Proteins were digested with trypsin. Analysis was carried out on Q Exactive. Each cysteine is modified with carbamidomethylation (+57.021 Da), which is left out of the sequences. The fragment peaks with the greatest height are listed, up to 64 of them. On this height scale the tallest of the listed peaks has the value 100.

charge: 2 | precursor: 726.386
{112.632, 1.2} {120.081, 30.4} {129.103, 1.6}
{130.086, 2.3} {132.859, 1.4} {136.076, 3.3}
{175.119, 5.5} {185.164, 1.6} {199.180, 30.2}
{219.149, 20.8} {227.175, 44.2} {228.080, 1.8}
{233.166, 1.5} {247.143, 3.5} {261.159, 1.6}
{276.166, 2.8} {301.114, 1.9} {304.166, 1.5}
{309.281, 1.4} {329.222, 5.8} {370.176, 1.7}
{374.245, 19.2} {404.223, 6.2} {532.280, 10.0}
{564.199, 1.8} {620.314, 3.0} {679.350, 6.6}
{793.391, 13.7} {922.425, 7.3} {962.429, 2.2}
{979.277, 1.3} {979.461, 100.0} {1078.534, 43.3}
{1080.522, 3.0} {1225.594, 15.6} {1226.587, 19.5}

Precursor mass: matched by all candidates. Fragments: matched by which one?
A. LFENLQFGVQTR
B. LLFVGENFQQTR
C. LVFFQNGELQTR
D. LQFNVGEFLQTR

Answer: B

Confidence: firm, 99%
Fragment ions:
imm. F 120.08
y1 175.12
a2 199.18
int(FV-28) 219.15
b2 227.18
int(LF-28) 233.17
int(FV) 247.14
int(LF) 261.16
y2 276.17
int(GEN) 301.11
int(FVG) 304.17
b3 374.25
y3 404.22
y4 532.28
y5 679.35
y6 793.39
y7 922.43
y8-17 962.43
y8 979.46
y9 1078.53
y10 1225.59
y10 13C 1226.59